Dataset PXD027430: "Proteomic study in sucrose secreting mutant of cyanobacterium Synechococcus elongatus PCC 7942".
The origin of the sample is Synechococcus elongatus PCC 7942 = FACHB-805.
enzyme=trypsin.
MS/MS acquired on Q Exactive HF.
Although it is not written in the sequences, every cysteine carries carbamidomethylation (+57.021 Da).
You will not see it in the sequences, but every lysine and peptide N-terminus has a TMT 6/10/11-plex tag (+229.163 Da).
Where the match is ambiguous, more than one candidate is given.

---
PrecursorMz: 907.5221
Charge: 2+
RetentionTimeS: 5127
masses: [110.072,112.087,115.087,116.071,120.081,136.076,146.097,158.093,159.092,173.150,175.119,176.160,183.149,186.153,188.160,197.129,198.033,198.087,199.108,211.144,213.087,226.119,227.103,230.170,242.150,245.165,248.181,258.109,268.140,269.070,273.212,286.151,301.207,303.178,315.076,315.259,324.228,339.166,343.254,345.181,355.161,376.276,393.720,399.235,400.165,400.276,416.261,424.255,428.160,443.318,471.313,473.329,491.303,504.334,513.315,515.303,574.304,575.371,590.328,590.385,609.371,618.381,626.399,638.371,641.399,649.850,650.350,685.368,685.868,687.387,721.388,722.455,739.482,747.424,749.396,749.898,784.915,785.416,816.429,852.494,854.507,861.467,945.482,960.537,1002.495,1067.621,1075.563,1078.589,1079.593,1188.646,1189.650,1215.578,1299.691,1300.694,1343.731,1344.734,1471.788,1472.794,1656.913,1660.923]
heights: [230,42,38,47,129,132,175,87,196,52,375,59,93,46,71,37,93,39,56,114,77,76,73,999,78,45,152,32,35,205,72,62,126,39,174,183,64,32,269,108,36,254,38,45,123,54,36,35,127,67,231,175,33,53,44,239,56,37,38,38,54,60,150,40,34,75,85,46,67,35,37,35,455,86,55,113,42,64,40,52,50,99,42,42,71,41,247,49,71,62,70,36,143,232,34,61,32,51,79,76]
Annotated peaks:
| m/z | ion |
|---|---|
| 175.119 | y1 +R |
| 303.178 | y2 +Q |
| 416.261 | y3 +L |
| 626.399 | y5 +PL |
| 739.482 | y6 +L |
| 854.507 | y7 +D |
| 1067.621 | y9 +NV |
| 1343.731 | y11 +FE |
| 1471.788 | y12 +Q |
| 343.254 | b1 +L |
| 471.313 | b2 +Q |
| 618.381 | b3 +F |
| 747.424 | b4 +E |
| 861.467 | b5 +N |
| 960.537 | b6 +V |
| 1075.563 | b7 +D |
| 1188.646 | b8 +L |
| 158.093 | y1-NH3 |
| 286.151 | y2-NH3 |
| 399.235 | y3-NH3 |
| 609.371 | y5-NH3 |
| 722.455 | y6-NH3 |
| 590.328 | y10-NH3++ |
| 315.259 | a1 |
| 443.318 | a2 |
| 590.385 | a3 |
| 324.228 | int LPL |
| 112.087 | imm R-NH3 |
| 120.081 | imm F |
| 230.170 | tag ion |
| 1189.650 | b8 isotope |
| 1472.794 | y12 isotope |
Best match: LQFENVDLPLLQR
Confidence in the match: 99%
Not ruled out: n/a
PTMs: only the fixed ones
Molecular formula: C80[13C]4H137N20[15N]O23
Share of listed intensity explained: 43%
Bonds covered: 11 of 12
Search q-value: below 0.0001
Stretches of unproven order: P9-L10